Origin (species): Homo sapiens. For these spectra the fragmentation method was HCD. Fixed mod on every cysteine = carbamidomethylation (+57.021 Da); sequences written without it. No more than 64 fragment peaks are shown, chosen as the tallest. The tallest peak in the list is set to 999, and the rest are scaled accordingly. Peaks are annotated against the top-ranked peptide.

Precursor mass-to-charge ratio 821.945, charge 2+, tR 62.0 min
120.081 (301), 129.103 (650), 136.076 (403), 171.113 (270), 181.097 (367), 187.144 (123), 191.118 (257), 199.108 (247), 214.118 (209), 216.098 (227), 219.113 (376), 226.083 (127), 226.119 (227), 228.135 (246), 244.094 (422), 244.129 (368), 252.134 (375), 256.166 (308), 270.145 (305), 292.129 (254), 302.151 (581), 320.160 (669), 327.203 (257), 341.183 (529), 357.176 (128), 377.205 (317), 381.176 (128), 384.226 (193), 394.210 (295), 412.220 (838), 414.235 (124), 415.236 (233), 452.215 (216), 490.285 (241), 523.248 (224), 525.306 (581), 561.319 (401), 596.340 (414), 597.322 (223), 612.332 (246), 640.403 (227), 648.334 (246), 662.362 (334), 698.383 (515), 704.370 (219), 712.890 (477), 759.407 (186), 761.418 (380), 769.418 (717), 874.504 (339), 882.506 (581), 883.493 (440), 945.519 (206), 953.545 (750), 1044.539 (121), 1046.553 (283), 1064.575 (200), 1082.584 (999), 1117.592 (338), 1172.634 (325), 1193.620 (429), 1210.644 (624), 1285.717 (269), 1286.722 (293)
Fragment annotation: 377.205 y3 +TEK; 490.285 y4 +L; 561.319 y5 +A; 698.383 y6 +H; 769.418 y7 +A; 882.506 y8 +L; 953.545 y9 +A; 1210.644 y11 +QE; 662.362 y12 2+ +L; 712.890 y13 2+ +T; 219.113 b2 +FA; 320.160 b3 +T; 945.519 b9; 1082.584 b10 +H; 129.103 y1-H2O; 1064.575 y10-H2O; 1193.620 y11-NH3; 597.322 y11-NH3 2+; 704.370 y13-NH3 2+; 302.151 b3-H2O; 415.236 b4-H2O; 191.118 a2; 256.166 internal ALA; 414.235 internal ATLQ; 120.081 F immonium
Putative peptide: FATLQEALAHALTEK (99%)
Chemical formula: C74H119N19O23 | Calculated monoisotopic mass: 1641.8726 Da | Matched intensity: 48% | Source protein: Nuclear mitotic apparatus protein 1 (NUMA1, Q14980) | Neutral mass: 1641.875 Da